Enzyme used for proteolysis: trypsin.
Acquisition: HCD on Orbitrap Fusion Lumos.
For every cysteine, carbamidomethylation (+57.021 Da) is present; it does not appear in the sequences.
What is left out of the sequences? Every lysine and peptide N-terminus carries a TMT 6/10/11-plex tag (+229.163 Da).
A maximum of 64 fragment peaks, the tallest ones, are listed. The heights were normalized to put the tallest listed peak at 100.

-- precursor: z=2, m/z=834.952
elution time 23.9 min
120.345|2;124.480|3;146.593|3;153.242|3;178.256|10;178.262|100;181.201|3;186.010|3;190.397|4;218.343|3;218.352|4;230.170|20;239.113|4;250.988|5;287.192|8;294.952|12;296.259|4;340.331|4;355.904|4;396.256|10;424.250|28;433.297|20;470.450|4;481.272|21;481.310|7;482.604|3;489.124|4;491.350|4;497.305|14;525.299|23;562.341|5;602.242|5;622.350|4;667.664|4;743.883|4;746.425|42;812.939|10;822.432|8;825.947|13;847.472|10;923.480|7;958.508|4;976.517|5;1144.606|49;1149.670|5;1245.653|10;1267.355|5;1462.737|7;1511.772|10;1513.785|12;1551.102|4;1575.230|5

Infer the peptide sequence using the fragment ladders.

Precursor m/z = 834.952, charge = 2+, neutral mass = 1667.889 Da.

y ions read from the C-terminal end; the starting point is water plus a proton (19.018):
y2 433.297: +414.279 = a gap that could be G + K(+229.16)
y3 562.341: +129.044 = E
y5 746.425: +184.084 = a gap that could be P + S
y6 847.472: +101.047 = T
y7 976.517: +129.045 = E
y9 1144.606: +168.089 = a gap that could be A + P
y10 1245.653: +101.047 = T
Difference between MH+ and the last y ion: 423.24 = a gap that could be G + H, after taking off the terminal +229.16

Take a proton (1.007) as the start and read the b series from the N-terminus:
b1 287.192: +286.185 = G with the terminal +229.16
b2 424.250: +137.058 = H
b3 525.299: +101.049 = T
b4 622.350: +97.051 = P
b6 822.432: +200.082 = a gap that could be A + E
b7 923.480: +101.048 = T

From b 622.350, y 976.517 and the neutral mass: 71.04 = A

Putting the steps together: GHTPAET[184.084 Da]E[414.279 Da]. This is not a full sequence.

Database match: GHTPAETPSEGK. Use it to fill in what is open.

The gap of 184.084 is PS, calculated 184.085.
The gap of 414.279 is GK(tmt), calculated 414.279.
Calculated mass 1667.888 Da; observed 1667.889 Da.

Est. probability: 99%
Interpreted peaks:
* 230.17 = tag ion
* 239.11 = HT internal
* 287.19 = b1
* 396.26 = a2
* 424.25 = b2
* 433.30 = y2
* 497.31 = a3
* 525.30 = b3
* 562.34 = y3
* 622.35 = b4
* 746.43 = y5
* 822.43 = b6
* 825.95 = prec-H2O²⁺
* 847.47 = y6
* 923.48 = b7
* 958.51 = y7-H2O
* 976.52 = y7
* 1144.61 = y9
* 1245.65 = y10